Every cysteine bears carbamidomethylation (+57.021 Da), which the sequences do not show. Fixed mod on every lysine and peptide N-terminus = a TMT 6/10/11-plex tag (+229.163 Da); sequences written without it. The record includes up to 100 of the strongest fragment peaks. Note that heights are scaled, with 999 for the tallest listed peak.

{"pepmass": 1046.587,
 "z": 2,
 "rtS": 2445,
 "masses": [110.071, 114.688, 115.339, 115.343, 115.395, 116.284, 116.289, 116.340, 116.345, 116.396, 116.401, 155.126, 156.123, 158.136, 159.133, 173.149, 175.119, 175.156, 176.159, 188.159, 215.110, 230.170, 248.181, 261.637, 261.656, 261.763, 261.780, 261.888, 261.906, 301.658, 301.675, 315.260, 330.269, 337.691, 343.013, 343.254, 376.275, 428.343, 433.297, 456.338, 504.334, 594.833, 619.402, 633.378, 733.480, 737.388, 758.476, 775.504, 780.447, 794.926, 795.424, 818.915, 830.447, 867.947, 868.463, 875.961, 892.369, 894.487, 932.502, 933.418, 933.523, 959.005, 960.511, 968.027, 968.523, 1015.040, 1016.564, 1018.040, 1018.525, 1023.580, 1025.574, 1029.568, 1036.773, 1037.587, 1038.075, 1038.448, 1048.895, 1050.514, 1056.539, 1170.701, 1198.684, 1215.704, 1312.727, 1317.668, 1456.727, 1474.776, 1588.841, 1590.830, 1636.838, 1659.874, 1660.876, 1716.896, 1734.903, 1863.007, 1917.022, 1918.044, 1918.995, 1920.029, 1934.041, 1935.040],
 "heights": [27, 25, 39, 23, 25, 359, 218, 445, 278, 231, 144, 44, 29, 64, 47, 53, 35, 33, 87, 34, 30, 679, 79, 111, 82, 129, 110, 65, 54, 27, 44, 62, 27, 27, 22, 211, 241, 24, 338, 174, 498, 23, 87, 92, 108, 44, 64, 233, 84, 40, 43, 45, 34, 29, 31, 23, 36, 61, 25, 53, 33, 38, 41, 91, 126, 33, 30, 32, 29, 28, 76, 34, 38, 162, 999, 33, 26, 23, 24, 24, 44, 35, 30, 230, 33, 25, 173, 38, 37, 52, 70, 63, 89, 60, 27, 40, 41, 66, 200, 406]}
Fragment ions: y1 +K at 376.275, y2 +G at 433.297, y3 +A at 504.334, y4 +E at 633.378, y5 +F at 780.447, y6 +N at 894.487, y9 +PYY at 1317.668, y10^2+ +R at 737.388, y11 +Y at 1636.838, y11^2+ at 818.915, b1 +L at 343.254, b2 +I at 456.338, b3 +Y at 619.402, b4 +R at 775.504, b7 +PYY at 1198.684, b8 +N at 1312.727, b10 +FE at 1588.841, b10^2+ at 794.926, b11 +A at 1659.874, b11^2+ at 830.447, b12 +G at 1716.896, b4-NH3 at 758.476, a1 at 315.260, a2 at 428.343, prec-H2O^2+ at 1037.587, prec-NH3^2+ at 1038.075, cleaved tag at 230.170, b10^2+ iso1 at 795.424, b11 iso1 at 1660.876
First choice: LIYRPYYNFEAGK
ID confidence: 99%
Alternatives: none
Explained intensity: 49% | Source protein: Adenylyl-sulfate reductase subunit alpha (DQK91_00230, A0A6P1ZPA3) | Location: 510-522 | Neutral mass: 2091.159 Da | Residues the ladder does not order: P5-Y7

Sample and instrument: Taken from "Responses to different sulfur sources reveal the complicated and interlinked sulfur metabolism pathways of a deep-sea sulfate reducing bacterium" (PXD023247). The sample derives from Oceanidesulfovibrio marinus. Experimental condition: run type: fraction series; strain: CS1; material: cells. The digestion used trypsin. The measurements used Q Exactive Plus as the mass spectrometer and HCD for fragmentation.